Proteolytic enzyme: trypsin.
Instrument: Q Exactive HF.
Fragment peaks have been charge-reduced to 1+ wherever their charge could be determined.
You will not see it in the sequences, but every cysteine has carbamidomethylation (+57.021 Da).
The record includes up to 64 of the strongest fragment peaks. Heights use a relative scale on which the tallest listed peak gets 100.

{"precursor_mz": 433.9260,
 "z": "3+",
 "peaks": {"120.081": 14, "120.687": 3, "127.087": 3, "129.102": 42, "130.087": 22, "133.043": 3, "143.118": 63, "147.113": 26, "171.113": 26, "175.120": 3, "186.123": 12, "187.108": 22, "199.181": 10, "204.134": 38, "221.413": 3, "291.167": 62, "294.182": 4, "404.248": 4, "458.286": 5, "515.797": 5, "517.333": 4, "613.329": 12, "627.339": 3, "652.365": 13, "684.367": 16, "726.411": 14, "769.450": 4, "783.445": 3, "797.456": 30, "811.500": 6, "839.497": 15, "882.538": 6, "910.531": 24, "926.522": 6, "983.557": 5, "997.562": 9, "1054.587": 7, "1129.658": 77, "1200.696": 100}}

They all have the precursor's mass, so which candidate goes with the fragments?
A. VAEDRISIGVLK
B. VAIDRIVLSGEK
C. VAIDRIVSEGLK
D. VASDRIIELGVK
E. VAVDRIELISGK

VAVDRIELISGK, candidate E.

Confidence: secure
Peak annotations:
mz,ion
129.10,y1-H2O
130.09,y1-NH3
143.12,a2
147.11,y1
171.11,b2
186.12,y2-H2O
187.11,y2-NH3
204.13,y2
291.17,y3
404.25,y4
458.29,y8(2+)
515.80,y9(2+)
517.33,y5
1129.66,y10
1200.70,y11